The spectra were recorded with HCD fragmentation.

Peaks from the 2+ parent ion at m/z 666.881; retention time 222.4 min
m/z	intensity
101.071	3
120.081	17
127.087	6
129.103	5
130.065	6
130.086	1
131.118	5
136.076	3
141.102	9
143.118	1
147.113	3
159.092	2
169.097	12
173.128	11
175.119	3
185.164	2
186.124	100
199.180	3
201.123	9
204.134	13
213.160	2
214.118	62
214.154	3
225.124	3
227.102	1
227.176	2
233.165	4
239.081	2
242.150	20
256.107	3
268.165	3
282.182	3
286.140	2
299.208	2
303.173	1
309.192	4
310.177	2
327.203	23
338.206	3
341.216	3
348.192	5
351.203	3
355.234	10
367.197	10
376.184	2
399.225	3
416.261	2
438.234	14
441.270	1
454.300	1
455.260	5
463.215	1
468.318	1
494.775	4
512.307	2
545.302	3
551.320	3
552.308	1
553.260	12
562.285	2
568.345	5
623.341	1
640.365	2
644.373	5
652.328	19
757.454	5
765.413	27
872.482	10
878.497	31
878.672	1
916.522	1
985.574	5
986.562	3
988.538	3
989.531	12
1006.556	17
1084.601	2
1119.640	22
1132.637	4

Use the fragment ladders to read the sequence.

For the precursor at m/z 666.881 in charge state 2+, the neutral mass is 1331.747 Da.

y ions, from the C-terminus, starting at water plus a proton (19.018):
y1 147.113: +128.095 = K
y2 204.134: +57.021 = G
y3 367.197: +163.063 = Y
y4 438.234: +71.037 = A
y5 553.260: +115.026 = D
y6 652.328: +99.068 = V
y7 765.413: +113.085 = L/I
y8 878.497: +113.084 = L/I
y9 1006.556: +128.059 = Q
y10 1119.640: +113.084 = L/I
Last y -> MH+ (whole peptide): 213.11 = a gap that could be G + R, or N + V

Starting from a proton (1.007), the b series reads from the N-terminus:
b2 214.118: +213.111 = a gap that could be G + R, or N + V
b3 327.203: +113.085 = L/I
b4 455.260: +128.057 = Q
b5 568.345: +113.085 = L/I

These singly charged ions give only part of the sequence: <gap 213.111>LQLLVDAYGK. Each L may be isoleucine.

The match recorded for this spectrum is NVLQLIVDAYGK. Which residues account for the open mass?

- NV: calculated 213.111, observed 213.111
Calculated mass 1331.745 Da; observed 1331.747 Da.

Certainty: 99%
Peak assignments: 147.113 = y1 +K, 204.134 = y2 +G, 367.197 = y3 +Y, 438.234 = y4 +A, 553.260 = y5 +D, 652.328 = y6 +V, 765.413 = y7 +I, 878.497 = y8 +L, 1006.556 = y9 +Q, 1119.640 = y10 +L, 214.118 = b2 +NV, 327.203 = b3 +L, 455.260 = b4 +Q, 568.345 = b5 +L, 129.103 = y1-H2O, 130.086 = y1-NH3, 988.538 = y9-H2O, 989.531 = y9-NH3, 494.775 = y9-H2O^2+, 309.192 = b3-H2O, 310.177 = b3-NH3, 551.320 = b5-NH3, 186.124 = a2, 299.208 = a3, 185.164 = internal VL-CO, 199.180 = internal LI-CO, 213.160 = internal VL, 214.154 = internal LQ-CO, 227.176 = internal LI, 242.150 = internal LQ, 286.140 = internal VDA, 341.216 = internal VLQ, 355.234 = internal LQL, 399.225 = internal IVDA, 441.270 = internal LIVD, 454.300 = internal VLQL, 468.318 = internal LQLI, 101.071 = Q immonium, 136.076 = Y immonium